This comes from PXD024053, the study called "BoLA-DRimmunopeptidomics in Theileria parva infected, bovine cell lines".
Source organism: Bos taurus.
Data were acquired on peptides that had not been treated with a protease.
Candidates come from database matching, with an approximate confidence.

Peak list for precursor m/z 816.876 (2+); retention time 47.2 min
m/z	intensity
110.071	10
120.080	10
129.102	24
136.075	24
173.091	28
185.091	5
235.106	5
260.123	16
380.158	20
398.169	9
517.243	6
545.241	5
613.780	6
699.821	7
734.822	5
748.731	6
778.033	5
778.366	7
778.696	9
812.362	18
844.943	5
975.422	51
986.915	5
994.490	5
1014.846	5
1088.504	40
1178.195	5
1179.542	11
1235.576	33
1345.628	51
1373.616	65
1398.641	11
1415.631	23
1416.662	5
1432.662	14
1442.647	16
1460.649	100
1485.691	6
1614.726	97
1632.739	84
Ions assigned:
  173.09 y2 +PG
  260.12 y3 +S
  812.36 y8
  975.42 y9 +Y
  1088.50 y10 +L
  1235.58 y11 +F
  1398.64 y12 +Y
  699.82 y12(2+)
  235.11 b2 +FS
  398.17 b3 +Y
  545.24 b4 +F
  1179.54 b9
  1373.62 b11 +GH
  1460.65 b12 +S
  734.82 y13-NH3(2+)
  380.16 b3-H2O
  1442.65 b12-H2O
  517.24 a4
  1345.63 a11
  1432.66 a12
  1632.74 p
  185.09 int SP
  110.07 H immonium
  120.08 F immonium
  136.08 Y immonium
Plausible peptides: {"FSYFLYSRDGHSPG": 0.99}
PTMs: none | Molecular formula: C76H101N19O22 | Theoretical neutral mass: 1631.7369 Da | Backbone bonds with an ion: 8 of 13 | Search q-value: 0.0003 | Source protein: Receptor-type tyrosine-protein phosphatase U (PTPRU, F1MD22) | Species: Bos taurus